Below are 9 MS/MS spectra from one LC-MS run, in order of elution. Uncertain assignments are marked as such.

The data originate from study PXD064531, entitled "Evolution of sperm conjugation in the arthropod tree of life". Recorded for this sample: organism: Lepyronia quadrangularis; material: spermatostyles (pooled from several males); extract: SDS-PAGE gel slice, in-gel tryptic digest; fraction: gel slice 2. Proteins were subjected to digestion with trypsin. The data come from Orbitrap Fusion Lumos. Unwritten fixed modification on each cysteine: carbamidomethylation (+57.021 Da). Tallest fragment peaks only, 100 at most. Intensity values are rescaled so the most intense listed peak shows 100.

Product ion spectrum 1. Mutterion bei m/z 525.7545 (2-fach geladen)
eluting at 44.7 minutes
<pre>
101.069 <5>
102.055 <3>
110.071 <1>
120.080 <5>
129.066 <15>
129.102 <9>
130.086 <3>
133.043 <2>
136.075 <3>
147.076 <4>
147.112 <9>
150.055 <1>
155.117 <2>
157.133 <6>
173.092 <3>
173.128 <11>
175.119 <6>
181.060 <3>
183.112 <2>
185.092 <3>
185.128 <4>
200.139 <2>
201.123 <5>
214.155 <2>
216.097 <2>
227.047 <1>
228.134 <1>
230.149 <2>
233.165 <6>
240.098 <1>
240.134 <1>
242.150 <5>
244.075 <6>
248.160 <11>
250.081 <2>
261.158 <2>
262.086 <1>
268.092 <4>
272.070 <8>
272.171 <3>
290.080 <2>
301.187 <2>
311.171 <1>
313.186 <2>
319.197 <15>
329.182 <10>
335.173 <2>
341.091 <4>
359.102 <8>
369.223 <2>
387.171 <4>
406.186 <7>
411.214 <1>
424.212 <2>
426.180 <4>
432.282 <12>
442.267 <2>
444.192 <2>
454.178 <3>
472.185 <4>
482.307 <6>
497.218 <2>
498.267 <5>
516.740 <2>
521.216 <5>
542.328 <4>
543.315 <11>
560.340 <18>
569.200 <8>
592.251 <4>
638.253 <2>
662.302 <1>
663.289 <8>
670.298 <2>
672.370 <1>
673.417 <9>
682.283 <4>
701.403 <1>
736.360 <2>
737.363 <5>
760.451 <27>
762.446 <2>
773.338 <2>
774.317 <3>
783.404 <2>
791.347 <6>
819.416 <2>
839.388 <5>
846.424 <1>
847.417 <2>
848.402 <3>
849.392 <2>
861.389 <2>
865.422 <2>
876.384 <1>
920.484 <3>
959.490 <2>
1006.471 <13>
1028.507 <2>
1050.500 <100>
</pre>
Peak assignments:
imm. C(cam)	133.043
b2	173.092
y1	175.119
y2	272.171
y3	369.223
y4	482.307
b5	569.200
b6	682.283
y7-NH3	861.389
b8	876.384
precursor	1050.500
Shortlist:
1. TAVCDIPPR with a sodium ion in place of a proton (+21.982 Da); the site is not settled (40%)
2. none of these (60%)

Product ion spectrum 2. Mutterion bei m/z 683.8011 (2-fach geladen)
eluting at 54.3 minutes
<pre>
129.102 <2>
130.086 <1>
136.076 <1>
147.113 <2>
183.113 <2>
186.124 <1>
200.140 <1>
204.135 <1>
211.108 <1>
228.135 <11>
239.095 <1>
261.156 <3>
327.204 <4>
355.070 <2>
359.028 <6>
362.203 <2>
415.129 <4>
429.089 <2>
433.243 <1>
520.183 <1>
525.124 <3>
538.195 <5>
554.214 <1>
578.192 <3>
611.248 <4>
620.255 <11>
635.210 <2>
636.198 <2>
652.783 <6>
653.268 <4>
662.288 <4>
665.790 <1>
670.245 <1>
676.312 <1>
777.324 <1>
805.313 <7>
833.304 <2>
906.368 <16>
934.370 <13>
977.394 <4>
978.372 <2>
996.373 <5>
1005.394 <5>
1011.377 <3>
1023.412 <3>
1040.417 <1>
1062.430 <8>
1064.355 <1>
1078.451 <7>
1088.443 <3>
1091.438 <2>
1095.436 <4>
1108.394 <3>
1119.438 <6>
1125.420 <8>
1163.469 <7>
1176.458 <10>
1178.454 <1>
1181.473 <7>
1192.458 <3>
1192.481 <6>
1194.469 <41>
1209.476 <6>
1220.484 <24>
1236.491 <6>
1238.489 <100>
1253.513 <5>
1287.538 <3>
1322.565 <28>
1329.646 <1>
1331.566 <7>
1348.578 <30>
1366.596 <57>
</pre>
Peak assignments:
y1-H2O	129.102
y1-NH3	130.086
imm. Y	136.076
y1	147.113
y2-H2O	186.124
a2	200.140
y2	204.135
b2-NH3	211.108
b2	228.135
y3	261.156
b3	327.204
y4	362.203
y5	433.243
a7	906.368
b7	934.370
b8	1005.394
b9-H2O	1088.443
b10	1163.469
b11	1220.484
y11-NH3	1236.491
y11	1253.513
precursor	1366.596
Shortlist:
1. INVYYNEATGGK + a calcium ion in place of two protons (+37.947 Da) (site open) (90%)

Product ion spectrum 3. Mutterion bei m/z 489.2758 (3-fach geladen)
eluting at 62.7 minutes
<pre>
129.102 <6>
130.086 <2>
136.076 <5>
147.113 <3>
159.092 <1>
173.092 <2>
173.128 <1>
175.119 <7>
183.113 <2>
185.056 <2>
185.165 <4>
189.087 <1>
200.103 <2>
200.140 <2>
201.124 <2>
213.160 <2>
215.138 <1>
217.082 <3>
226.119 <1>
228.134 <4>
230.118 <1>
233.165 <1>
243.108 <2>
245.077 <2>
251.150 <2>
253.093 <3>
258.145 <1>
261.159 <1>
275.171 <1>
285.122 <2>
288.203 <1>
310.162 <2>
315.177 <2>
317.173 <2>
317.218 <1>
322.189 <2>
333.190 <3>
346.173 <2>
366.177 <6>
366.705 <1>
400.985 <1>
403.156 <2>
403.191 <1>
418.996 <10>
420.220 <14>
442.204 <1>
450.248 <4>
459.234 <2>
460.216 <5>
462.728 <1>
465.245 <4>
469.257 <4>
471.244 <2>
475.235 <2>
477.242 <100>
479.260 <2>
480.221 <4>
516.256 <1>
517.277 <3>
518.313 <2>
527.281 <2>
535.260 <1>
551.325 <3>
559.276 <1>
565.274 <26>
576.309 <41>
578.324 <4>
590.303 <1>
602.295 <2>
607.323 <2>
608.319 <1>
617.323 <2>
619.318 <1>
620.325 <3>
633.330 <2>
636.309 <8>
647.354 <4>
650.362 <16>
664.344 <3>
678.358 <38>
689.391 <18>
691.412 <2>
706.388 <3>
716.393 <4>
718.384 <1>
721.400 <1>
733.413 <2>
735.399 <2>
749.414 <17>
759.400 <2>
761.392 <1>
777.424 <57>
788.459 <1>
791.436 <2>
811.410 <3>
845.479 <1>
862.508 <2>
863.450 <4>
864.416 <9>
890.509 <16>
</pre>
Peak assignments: nothing assigned
Shortlist: not identified

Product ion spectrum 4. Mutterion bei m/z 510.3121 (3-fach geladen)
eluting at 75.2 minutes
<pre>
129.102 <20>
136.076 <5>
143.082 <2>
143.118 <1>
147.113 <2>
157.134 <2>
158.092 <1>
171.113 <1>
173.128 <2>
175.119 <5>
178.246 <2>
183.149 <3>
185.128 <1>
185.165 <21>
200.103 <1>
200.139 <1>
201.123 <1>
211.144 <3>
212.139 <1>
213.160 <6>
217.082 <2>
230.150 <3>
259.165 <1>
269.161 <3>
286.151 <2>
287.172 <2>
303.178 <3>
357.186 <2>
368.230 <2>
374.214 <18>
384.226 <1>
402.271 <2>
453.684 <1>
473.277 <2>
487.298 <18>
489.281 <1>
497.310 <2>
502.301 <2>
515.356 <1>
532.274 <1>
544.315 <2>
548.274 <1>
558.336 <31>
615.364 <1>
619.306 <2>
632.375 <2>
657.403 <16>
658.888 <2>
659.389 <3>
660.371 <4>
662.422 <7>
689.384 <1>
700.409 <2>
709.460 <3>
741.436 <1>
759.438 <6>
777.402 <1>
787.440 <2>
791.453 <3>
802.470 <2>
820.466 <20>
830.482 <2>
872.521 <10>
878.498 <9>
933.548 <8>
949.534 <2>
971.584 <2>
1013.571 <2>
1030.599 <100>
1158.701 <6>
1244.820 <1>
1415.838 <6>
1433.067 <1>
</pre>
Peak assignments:
imm. Y	136.076
internal VA-CO	143.118
internal AL-CO	157.134
y1-NH3	158.092
internal VA	171.113
y1	175.119
internal PL-CO	183.149
internal AL	185.128
a2	185.165
internal AQ	200.103
internal PL	211.144
internal SK[+14.0157]-H2O	212.139
b2	213.160
internal SK[+14.0157]	230.150
internal GSK[+14.0157]-H2O	269.161
y2-NH3	286.151
internal GSK[+14.0157]	287.172
y2	303.178
y3-NH3	357.186
y3	374.214
internal GSK[+14.0157]P	384.226
internal PLYV	473.277
y4	487.298
internal PLYVA	544.315
y5	558.336
y6	657.403
y12^2	658.888
b7	709.460
y7	820.466
b8	872.521
y8	933.548
b9	971.584
y9-NH3	1013.571
y9	1030.599
y13	1415.838
Shortlist:
1. IVGSK[+14.0157]PLYVALAQR (70%)
2. none of these (30%)

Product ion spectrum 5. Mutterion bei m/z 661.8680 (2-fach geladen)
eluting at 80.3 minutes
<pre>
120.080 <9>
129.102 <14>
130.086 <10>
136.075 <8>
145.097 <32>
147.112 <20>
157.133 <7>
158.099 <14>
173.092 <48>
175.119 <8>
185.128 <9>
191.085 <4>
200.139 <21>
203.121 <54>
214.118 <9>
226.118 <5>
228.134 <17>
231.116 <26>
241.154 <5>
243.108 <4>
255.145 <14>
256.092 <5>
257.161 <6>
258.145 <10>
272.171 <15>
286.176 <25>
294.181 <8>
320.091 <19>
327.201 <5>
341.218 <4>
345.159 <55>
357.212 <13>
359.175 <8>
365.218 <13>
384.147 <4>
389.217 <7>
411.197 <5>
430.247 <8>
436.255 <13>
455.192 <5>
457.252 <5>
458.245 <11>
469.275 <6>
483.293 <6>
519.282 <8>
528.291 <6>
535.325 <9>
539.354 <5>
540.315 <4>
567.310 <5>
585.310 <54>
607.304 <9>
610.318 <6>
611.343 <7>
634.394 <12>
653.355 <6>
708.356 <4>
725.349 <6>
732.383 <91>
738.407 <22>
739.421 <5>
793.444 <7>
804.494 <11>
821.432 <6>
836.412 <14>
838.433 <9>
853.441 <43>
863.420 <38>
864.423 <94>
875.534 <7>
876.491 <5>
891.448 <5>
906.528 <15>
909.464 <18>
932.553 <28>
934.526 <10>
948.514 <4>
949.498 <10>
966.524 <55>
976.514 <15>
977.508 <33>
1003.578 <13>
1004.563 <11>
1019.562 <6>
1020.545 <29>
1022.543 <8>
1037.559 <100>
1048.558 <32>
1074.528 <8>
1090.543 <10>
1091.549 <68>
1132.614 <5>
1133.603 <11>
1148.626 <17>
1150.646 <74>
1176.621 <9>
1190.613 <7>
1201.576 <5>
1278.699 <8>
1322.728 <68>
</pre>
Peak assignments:
y1-H2O	129.102
y1-NH3	130.086
a2	145.097
y1	147.112
b2	173.092
y2-H2O	257.161
y2-NH3	258.145
b3	286.176
internal IIN	341.218
b4	357.212
y3	389.217
internal IINQ	469.275
y9^2	519.282
y10-NH3^2	567.310
b6	607.304
y11^2	611.343
precursor-NH3^2	653.355
b7	708.356
a8	793.444
b8	821.432
y7-NH3	836.412
y7	853.441
a9	906.528
b9	934.526
y8-H2O	948.514
y8-NH3	949.498
y8	966.524
y9-NH3	1020.545
y9	1037.559
b10	1048.558
y10-NH3	1133.603
a11	1148.626
y10	1150.646
b11	1176.621
precursor	1322.728
Shortlist:
1. TALAIDTIINQK with a sodium ion in place of a proton (+21.982 Da) (unlocalised) (90%)

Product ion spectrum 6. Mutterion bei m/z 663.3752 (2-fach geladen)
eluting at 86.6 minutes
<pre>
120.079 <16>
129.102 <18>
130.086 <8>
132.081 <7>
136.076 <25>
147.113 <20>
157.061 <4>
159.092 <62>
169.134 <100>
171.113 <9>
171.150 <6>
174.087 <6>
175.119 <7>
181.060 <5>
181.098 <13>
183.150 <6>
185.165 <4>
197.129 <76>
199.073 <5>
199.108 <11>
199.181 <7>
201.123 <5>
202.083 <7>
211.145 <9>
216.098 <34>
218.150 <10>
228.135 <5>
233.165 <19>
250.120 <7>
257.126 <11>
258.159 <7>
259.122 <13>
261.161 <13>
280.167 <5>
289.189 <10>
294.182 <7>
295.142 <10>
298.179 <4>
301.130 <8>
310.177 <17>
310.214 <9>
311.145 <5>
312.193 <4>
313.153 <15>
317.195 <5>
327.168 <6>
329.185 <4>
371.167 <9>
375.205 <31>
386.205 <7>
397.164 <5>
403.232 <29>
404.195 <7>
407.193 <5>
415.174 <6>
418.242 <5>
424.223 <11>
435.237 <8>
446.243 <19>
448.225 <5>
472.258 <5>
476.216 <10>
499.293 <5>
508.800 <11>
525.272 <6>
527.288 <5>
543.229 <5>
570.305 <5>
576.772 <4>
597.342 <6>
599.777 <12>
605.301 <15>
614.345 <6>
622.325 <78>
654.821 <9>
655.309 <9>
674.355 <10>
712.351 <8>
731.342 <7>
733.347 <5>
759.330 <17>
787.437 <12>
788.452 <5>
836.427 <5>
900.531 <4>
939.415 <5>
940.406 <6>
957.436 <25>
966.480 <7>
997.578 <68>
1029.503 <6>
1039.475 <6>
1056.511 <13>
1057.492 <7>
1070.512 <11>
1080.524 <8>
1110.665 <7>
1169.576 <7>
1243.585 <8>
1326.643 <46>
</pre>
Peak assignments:
y1	175.119
b2-NH3	199.073
b2	216.098
y3	317.195
b3	329.185
y9^2	499.293
y6	674.355
y7	787.437
y8	900.531
y9	997.578
y10	1110.665
Shortlist:
1. SQLPLLIEDAAR (90%)
Formula: C58H100N16O19

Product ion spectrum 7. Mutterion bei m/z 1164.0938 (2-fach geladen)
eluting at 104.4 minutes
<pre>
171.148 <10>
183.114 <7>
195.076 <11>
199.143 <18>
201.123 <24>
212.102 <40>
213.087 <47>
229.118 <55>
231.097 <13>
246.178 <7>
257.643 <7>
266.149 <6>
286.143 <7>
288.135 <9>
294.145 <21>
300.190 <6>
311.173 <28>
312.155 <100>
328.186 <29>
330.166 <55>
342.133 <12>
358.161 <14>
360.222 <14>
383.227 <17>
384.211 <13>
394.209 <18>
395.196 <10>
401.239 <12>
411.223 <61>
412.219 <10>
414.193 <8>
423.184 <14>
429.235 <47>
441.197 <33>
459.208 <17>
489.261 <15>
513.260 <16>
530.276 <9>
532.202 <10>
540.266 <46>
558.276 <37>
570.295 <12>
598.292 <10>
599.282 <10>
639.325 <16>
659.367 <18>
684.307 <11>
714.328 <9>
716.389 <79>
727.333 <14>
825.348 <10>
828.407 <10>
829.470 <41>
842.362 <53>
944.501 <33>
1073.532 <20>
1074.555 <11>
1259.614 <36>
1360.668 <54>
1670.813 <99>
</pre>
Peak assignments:
internal VV-CO	171.148
internal TV-H2O	183.114
internal VV	199.143
internal TV	201.123
internal PN	212.102
b2-H2O	213.087
internal VE	229.118
b2	231.097
y2	246.178
internal TW	288.135
internal TVV	300.190
b3-H2O	312.155
internal VVE	328.186
b3	330.166
internal EDI	358.161
y3	360.222
a4	401.239
b4-H2O	411.223
internal PNVT	412.219
internal GLQ[+0.9840]N	414.193
b4	429.235
y4	489.261
a5	530.276
internal TWED	532.202
b5-H2O	540.266
b5	558.276
internal PNVTW	598.292
b6-H2O	639.325
y6	659.367
y7	716.389
internal PNVTWE	727.333
y8	829.470
y9	944.501
y10	1073.532
y11	1259.614
y12	1360.668
y15	1670.813
Shortlist:
1. ETVVEVPNVTWEDIGGLQ[+0.9840]NVK (90%)
2. ETVVEVPNVTWEDIGGLQN[+0.9840]VK (5%)
The doubt is over which residue is modified.
Formula: C103H163N25O36

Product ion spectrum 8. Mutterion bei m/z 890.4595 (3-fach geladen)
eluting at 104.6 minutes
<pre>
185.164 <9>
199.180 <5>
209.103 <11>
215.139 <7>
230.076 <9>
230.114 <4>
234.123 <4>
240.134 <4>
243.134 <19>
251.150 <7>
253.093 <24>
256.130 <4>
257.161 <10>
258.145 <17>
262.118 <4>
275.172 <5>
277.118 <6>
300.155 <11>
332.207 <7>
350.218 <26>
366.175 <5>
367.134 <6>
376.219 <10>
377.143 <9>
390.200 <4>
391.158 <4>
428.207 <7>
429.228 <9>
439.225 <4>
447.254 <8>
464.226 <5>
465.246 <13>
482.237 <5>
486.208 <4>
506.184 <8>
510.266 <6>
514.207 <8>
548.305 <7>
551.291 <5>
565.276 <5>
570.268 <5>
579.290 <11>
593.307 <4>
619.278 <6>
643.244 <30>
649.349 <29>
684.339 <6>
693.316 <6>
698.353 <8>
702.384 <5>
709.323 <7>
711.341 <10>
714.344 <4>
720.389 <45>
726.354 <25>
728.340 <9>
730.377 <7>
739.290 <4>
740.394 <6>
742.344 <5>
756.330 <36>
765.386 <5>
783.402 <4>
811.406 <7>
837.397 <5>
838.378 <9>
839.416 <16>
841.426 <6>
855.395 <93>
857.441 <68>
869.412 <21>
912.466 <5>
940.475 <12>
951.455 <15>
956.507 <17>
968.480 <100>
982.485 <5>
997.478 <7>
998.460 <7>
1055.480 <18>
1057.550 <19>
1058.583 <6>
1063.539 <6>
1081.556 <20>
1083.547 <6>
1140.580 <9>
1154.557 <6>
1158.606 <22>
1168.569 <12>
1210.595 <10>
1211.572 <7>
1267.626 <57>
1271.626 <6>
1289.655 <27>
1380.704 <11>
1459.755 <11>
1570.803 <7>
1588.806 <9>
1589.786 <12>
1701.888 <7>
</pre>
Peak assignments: nothing assigned
Shortlist: no peptide assigned

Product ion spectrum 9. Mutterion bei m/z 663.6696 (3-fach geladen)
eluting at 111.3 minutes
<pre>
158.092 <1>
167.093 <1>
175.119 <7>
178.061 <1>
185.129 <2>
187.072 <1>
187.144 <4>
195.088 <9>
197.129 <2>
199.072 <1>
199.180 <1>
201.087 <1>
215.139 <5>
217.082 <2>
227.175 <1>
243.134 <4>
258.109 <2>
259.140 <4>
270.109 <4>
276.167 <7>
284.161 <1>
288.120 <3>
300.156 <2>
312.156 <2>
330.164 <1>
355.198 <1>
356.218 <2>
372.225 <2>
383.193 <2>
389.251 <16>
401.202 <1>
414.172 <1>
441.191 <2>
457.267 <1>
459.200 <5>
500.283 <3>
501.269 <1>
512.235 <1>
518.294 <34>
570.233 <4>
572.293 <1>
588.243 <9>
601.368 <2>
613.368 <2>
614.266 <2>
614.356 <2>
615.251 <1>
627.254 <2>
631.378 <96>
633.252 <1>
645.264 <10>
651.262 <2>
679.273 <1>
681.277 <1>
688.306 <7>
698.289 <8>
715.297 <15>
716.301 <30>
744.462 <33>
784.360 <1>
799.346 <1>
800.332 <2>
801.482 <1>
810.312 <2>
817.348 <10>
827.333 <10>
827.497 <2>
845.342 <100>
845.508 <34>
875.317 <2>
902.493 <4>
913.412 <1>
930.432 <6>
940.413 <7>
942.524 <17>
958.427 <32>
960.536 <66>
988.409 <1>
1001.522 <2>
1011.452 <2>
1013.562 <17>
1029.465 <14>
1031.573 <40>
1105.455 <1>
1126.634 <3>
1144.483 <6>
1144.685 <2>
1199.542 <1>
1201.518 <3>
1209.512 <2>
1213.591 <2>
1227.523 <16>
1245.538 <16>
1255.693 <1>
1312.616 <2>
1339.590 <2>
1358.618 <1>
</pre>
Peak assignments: nothing assigned
Shortlist: not identified